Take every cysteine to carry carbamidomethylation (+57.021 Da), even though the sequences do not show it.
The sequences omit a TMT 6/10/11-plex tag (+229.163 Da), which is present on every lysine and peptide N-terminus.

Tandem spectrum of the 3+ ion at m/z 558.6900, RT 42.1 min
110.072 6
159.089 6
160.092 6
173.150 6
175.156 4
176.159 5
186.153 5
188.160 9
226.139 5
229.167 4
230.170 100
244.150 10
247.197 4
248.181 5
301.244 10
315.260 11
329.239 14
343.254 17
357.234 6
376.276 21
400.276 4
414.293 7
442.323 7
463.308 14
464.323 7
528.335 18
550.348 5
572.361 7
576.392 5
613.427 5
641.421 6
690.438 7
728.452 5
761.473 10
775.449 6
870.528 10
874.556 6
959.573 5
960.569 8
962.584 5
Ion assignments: 230.170 -> tag ion; 376.276 -> y1; 329.239 -> b1; 301.244 -> a1; 464.323 -> y4 2+; 442.323 -> b2
Proposed sequence: VLMSSPPKK, probability 90%
PTMs: only the fixed ones | Explained intensity: 40% | Backbone bonds with an ion: 4 of 8 | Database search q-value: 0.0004 | Species: Mus musculus | Precursor neutral mass: 1673.048 Da

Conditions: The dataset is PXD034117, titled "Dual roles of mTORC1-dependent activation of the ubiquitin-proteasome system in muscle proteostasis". Sample: Mus musculus. Conditions of this sample: material: skeletal muscle. Protease: trypsin. Mass spectrometer used: Q Exactive HF.